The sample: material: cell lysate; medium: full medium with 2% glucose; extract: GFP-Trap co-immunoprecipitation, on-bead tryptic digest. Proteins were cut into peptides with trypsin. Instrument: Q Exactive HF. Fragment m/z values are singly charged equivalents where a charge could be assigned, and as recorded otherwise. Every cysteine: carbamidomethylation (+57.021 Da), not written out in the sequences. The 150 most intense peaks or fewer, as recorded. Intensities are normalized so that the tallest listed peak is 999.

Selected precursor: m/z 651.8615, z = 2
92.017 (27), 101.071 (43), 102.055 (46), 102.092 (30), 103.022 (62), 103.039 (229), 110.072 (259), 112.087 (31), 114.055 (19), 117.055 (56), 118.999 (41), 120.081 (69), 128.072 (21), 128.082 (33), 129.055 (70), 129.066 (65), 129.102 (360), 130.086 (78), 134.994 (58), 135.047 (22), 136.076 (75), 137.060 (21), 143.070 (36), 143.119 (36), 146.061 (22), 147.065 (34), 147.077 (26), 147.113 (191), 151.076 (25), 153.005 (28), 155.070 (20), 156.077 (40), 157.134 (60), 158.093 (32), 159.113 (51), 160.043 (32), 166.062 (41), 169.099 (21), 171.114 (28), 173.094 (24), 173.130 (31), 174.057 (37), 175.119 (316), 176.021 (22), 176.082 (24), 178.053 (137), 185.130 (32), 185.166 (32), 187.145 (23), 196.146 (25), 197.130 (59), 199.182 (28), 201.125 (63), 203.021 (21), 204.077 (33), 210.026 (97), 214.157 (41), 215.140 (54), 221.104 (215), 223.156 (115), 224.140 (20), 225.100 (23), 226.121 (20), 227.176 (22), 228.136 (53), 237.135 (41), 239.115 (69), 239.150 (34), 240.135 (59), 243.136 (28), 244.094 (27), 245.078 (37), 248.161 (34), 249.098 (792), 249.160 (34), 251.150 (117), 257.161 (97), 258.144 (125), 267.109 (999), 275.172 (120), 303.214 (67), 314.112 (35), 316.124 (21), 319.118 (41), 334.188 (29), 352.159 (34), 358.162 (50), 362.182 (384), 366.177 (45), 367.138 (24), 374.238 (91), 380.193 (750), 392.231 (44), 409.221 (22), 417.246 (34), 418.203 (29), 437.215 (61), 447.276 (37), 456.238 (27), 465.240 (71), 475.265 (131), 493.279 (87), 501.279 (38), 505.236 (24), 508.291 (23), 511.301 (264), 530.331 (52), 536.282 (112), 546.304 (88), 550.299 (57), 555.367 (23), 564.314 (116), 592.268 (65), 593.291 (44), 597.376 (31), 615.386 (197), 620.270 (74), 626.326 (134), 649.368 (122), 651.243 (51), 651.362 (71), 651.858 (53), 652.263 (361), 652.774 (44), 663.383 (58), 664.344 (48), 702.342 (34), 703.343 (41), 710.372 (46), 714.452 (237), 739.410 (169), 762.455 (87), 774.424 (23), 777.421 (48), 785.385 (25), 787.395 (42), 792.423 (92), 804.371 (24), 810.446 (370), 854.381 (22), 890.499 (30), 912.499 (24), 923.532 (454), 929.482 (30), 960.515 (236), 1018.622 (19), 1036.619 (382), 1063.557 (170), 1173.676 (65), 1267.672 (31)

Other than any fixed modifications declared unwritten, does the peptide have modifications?
No.

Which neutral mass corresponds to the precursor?
Neutral mass: 1301.708 Da; formula: (m/z − 1.00728) × 2.

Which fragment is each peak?
147.113 y1 +K, 275.172 y2 +Q, 374.238 y3 +V, 511.301 y4 +H, 626.326 y5 +D, 739.410 y6 +I, 810.446 y7 +A, 923.532 y8 +L, 1036.619 y9 +L, 1173.676 y10 +H, 267.109 b2 +EH, 380.193 b3 +L, 493.279 b4 +L, 564.314 b5 +A, 792.423 b7 +ID, 929.482 b8 +H, 129.102 y1-H2O, 130.086 y1-NH3, 257.161 y2-H2O, 258.144 y2-NH3, 249.098 b2-H2O, 362.182 b3-H2O, 475.265 b4-H2O, 546.304 b5-H2O, 456.238 b8-H2O 2+, 102.055 a1, 239.115 a2, 651.858 precursor 2+, 157.134 internal LA-CO, 185.130 internal LA, 199.182 internal LL-CO, 223.156 internal HL-CO, 227.176 internal LL, 228.136 internal VQ, 237.135 internal HV, 251.150 internal HL, 352.159 internal DHV, 366.177 internal IDH, 437.215 internal AIDH, 101.071 immonium Q, 110.072 immonium H

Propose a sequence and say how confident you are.
EHLLAIDHVQK (0.99)

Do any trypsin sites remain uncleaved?
No site was missed.

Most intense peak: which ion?
The signal at m/z 267.109 is annotated b2: the first 2 residues (EH), charge 1+.

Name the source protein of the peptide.
1,3-beta-glucan synthase component FKS1 (FKS1, P38631, Saccharomyces cerevisiae), residues 764 to 774; the same sequence is also encoded elsewhere (other genes: 1).

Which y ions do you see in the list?
y1, y2, y3, y4, y5, y6, y7, y8, y9 and y10.